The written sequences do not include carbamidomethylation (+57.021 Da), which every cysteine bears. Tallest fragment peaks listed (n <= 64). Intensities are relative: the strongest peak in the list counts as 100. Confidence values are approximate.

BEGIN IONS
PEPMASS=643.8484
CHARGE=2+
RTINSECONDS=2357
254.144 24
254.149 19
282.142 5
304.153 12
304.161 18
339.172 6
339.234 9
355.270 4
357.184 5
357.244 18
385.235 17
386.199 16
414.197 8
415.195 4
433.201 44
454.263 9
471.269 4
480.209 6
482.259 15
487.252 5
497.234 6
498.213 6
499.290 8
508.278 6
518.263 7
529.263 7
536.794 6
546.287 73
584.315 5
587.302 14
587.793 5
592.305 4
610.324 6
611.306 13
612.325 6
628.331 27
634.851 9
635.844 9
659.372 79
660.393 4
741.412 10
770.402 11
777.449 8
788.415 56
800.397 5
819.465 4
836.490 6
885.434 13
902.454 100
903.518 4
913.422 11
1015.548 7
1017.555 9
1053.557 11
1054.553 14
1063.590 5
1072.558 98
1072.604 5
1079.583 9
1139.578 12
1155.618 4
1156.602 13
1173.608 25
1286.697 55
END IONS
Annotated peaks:
- y2+ +ER, 304.161
- y3+ +E, 433.201
- y4+ +L, 546.287
- y5+ +L, 659.372
- y6+ +E, 788.415
- y7+ +N, 902.454
- y8+ +L, 1015.548
- y8++, 508.278
- y9+ +G, 1072.558
- y9++, 536.794
- y10+ +T, 1173.608
- y10++, 587.302
- b5+, 499.290
- b6+ +E, 628.331
- b7+ +L, 741.412
- y3-H2O+, 415.195
- y4-NH3+, 529.263
- y6-H2O+, 770.402
- y6-NH3++, 386.199
- y7-NH3+, 885.434
- y9-H2O+, 1054.553
- y10-H2O+, 1155.618
- y10-NH3+, 1156.602
- b3-H2O+, 254.149
- b5-NH3+, 482.259
- b6-H2O+, 610.324
- b6-NH3+, 611.306
- b8-H2O+, 836.490
- prec-H2O++, 634.851
- prec+, 1286.697
- GLNE internal, 414.197
Ranked matches:
1) LTGLNELLEER, probability 0.99
Chemical formula: C55H95N15O20
Monoisotopic mass: 1285.6878 Da
Backbone bonds with an ion: 9 of 10
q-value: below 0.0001
Protein's organism: Caulobacter vibrioides
Stretches of unproven order: E10-R11

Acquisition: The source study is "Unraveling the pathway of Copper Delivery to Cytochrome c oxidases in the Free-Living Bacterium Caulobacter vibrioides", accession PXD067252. Organism: Caulobacter vibrioides NA1000. Conditions of this sample: strain: NA1000; material: whole cells. The peptides come from proteins digested with trypsin. MS used: timsTOF Pro.